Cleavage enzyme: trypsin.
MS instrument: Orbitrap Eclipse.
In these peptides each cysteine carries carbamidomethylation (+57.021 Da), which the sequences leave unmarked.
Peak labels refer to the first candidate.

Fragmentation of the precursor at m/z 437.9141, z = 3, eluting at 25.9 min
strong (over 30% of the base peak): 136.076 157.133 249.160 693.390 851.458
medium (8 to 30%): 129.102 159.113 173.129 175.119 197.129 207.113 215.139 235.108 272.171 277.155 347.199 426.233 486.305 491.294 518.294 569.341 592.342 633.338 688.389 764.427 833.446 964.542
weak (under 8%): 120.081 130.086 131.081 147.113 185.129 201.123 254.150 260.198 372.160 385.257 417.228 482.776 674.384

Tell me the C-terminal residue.
Arginine [R].

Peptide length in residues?
Residues: 12.

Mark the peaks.
851.458 is y8 | 136.076 is Imm-Y | 249.160 is a2 | 157.133 is int. AI-CO | 693.390 is y6 | 764.427 is y7 | 592.342 is y5 | 426.233 is y8++ | 175.119 is y1 | 207.113 is int. YA-CO | 491.294 is y4 | 277.155 is b2 | 235.108 is int. YA | 964.542 is y9 | 518.294 is y10++ | 833.446 is y8-H2O | 173.129 is int. IS-CO | 347.199 is y6++ | 482.776 is y9++ | 417.228 is y8-H2O++ | 185.129 is int. AI | 201.123 is int. IS

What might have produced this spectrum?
{"LYAISATTTSKR": "firm"}